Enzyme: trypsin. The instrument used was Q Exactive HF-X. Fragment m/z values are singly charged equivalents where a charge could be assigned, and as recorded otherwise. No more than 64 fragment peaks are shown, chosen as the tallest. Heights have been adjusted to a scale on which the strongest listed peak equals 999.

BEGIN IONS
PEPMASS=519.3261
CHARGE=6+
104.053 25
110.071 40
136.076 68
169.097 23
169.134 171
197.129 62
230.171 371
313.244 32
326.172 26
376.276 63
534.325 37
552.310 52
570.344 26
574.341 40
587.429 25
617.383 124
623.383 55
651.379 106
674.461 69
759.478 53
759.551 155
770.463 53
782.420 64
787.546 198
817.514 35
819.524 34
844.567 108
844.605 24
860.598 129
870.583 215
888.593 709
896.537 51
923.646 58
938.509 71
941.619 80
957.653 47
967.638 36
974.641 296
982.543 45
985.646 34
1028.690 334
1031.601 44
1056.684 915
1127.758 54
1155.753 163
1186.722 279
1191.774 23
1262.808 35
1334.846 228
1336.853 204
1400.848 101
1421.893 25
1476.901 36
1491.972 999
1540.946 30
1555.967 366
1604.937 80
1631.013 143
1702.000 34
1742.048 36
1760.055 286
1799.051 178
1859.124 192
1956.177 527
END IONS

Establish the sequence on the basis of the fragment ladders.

Since the precursor at m/z 519.3261 has charge 6+, its neutral mass is 3109.913 Da.

Take water plus a proton (19.018) as the start and read the y series from the C-terminus:
y1 376.276: +357.258 = K(+229.16)
y? 617.383: +241.107 = an unassigned stretch
y? 974.641: +357.258 = K(+229.16)
y? 1186.722: +212.081 = a gap that could be D + P
y? 1631.013: +444.291 = a gap that could be K(+229.16) + S
y? 1760.055: +129.042 = E
y? 1859.124: +99.069 = V
y? 1956.177: +97.053 = P
Difference between MH+ and the last y ion: 1154.74 = an unassigned stretch

For the b series, read from the N-terminus and start from a proton (1.007):
b1 587.429: +586.422 = K(+229.16) with the terminal +229.16
b2 674.461: +87.032 = S
b3 787.546: +113.085 = L/I
b4 888.593: +101.047 = T
b5 985.646: +97.053 = P
b6 1056.684: +71.038 = A
b7 1155.753: +99.069 = V

Together the steps give [TMT6plex]-K[TMT6plex]SLTPAVPVE<444.291><212.081>K[TMT6plex]<241.107>K[TMT6plex], with each open stretch written as its mass. Any L could be I.

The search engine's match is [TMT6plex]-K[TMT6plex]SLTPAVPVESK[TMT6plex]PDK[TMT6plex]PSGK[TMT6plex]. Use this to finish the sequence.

444.291 Da is SK[TMT6plex], whose residues add up to 444.290.
212.081 Da is PD, whose residues add up to 212.080.
241.107 Da is PSG, whose residues add up to 241.106.
The peptide's calculated mass is 3109.909 Da.

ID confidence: secure, 99%
Peaks accounted for:
b6: 1056.68
b4: 888.59
y12: 1956.18
tag ion: 230.17
prec++: 1555.97
a6: 1028.69
y5: 974.64
y10: 1760.06
y7: 1186.72
b9-NH3: 1334.85
b4-H2O: 870.58
b3: 787.55
y11: 1859.12
int(VP-CO): 169.13
b7: 1155.75
a3: 759.55
y9: 1631.01
a4: 860.60
y4: 617.38
b2: 674.46
y1: 376.28
int(VP): 197.13
a7: 1127.76
int(PVESK[TMT6plex]): 770.46
a5: 957.65
int(ESK[TMT6plex]): 574.34
b5-H2O: 967.64
y10-H2O: 1742.05
b5: 985.65
int(PVE): 326.17
int(K[TMT6plex]PD): 570.34
b1: 587.43
int(PA): 169.10